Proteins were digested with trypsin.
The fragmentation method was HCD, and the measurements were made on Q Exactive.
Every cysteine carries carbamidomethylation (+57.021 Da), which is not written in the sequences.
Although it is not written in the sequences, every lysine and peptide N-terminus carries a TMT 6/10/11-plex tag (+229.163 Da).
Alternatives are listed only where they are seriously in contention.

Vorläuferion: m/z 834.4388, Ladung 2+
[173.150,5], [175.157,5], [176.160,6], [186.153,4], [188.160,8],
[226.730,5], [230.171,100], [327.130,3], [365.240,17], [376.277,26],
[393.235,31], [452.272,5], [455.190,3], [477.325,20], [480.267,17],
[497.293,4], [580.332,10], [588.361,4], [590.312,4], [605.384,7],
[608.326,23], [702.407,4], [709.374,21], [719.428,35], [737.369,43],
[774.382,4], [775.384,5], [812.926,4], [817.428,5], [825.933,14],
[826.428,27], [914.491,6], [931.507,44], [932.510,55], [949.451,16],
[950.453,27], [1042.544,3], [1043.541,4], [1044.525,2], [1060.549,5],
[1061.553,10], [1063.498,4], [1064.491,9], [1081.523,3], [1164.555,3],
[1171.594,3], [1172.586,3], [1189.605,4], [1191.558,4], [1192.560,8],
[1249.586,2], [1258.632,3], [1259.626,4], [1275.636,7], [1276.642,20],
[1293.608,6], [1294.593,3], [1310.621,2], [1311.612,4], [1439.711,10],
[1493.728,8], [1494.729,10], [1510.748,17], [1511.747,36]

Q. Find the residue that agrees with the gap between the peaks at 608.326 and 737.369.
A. Between the peaks lies a gap of 129.043, matching glutamate (E), for which the residue mass is 129.043.

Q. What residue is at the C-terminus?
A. Lysine, i.e. K.

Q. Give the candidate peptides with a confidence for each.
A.
1) YSQEPDNQTK [good, 90%]

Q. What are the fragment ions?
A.
230.171 intact tag
327.130 internal PDN
365.240 a1
376.277 y1
393.235 b1
452.272 a2
455.190 internal PDNQ
477.325 y2
480.267 b2
580.332 a3
588.361 y3-17
590.312 b3-18
605.384 y3
608.326 b3
702.407 y4-17
709.374 a4
719.428 y4
737.369 b4
817.428 y5-17
931.507 y6
949.451 b6
1042.544 y7-18
1060.549 y7
1063.498 b7
1191.558 b8
1275.636 y9

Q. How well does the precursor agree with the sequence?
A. Taking 834.4357 as the calculated m/z, the error equals +3.7 ppm.